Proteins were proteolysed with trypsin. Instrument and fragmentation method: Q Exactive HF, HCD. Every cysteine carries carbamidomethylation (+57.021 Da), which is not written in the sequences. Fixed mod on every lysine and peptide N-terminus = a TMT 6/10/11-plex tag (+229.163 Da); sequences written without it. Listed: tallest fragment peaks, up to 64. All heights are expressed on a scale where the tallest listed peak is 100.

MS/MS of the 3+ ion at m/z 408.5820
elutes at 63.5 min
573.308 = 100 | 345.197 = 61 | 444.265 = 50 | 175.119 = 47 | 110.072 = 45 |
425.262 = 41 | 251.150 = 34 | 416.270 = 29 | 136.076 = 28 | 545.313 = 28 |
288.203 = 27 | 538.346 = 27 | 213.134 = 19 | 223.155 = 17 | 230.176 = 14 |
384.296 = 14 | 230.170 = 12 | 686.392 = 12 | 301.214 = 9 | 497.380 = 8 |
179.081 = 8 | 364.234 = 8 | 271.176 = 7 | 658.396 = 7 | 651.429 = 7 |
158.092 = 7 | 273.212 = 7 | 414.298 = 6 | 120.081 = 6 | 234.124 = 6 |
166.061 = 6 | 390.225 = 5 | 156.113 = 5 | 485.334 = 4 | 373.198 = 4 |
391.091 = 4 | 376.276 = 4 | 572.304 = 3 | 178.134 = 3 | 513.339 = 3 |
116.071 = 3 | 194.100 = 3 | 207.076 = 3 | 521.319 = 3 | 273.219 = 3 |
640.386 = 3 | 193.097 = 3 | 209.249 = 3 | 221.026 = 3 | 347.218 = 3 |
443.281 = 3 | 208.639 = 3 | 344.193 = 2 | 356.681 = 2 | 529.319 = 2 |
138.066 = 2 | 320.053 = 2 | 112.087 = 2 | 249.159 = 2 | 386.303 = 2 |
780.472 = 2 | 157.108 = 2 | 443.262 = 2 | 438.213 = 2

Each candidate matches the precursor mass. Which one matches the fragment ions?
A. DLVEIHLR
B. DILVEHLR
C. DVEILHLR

C, sequence DVEILHLR. Matched b and y ions: 7 for A, 5 for B and 11 for C.

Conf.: 99%
Identified fragments: b3 (573.308), b1 (345.197), b2 (444.265), y1 (175.119), H immonium (110.072), y3 (425.262), internal LH (251.150), a2 (416.270), a3 (545.313), y2 (288.203), y4 (538.346), y3^2+ (213.134), internal LH-28 (223.155), cleaved tag (230.170), b4 (686.392), internal ILH (364.234), y2-17 (271.176), a4 (658.396), y5 (651.429), y1-17 (158.092), y4-17 (521.319), R-17 immonium (112.087), y6 (780.472), y1-18 (157.108)